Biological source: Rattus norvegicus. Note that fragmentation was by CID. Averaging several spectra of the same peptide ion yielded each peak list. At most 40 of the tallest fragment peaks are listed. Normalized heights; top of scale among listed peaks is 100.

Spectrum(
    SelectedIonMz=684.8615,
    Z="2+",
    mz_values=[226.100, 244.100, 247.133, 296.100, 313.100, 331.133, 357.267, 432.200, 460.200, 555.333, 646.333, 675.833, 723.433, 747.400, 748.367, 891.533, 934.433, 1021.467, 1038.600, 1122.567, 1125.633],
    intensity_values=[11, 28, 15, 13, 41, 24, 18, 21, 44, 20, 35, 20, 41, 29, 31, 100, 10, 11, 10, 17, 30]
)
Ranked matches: {"DQSFPAPAPTPLK": "good, 90%"}
Modified residues: none
Theoretical neutral mass: 1367.7085 Da
Protein match: Microtubule-associated protein 6 (Map6, Q63560)
Location: 756-768
Species: Rattus norvegicus
Peak annotations: 244.100 b2 | 331.133 b3 | 460.200 b4-H2O | 555.333 y5 | 675.833 parent-H2O++ | 723.433 y7 | 891.533 y9 | 1038.600 y10 | 1125.633 y11